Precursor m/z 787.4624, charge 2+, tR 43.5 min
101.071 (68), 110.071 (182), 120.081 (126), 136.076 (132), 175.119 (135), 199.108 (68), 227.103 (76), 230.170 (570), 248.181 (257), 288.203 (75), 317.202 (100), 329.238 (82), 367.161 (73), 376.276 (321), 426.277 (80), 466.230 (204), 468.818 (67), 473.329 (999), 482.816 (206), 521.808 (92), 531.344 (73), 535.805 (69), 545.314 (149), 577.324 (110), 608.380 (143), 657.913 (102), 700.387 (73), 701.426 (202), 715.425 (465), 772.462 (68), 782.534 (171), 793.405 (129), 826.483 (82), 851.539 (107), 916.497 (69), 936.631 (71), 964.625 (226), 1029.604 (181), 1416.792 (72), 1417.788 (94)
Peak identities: 230.17 cleaved tag, 715.43 b5, 1029.60 y10, 545.31 b3, 175.12 y1, 317.20 b1, 288.20 y2, 916.50 b7, 772.46 y7
Proposed peptide: (tmt)-SLDGISNIGSIIR, 0.99
Modifications: a TMT 6/10/11-plex tag on the N-terminus; Formula: C65[13C]4H121N18[15N]O22; Monoisotopic mass: 1572.9038 Da; Precursor mass error: +4.1 ppm; Bonds covered: 7 of 12; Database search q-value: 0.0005; Source protein: Phospholipid scramblase 4 (PLSCR4, Q9NRQ2); Organism: Homo sapiens; Neutral mass: 1572.910 Da; Residues whose order the peaks leave open: L2-D3, G4-I5, I8-I11

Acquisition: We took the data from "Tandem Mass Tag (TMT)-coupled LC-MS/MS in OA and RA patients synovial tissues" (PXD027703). Organism: Homo sapiens. Conditions of this sample: run type: fraction series; material: synovial tissue; mixed groups: rheumatoid arthritis pools and osteoarthritis pools; extract: high pH reversed-phase peptide fraction. The proteins were cleaved with trypsin. For these measurements the instrument was Q Exactive and fragmentation was done by HCD.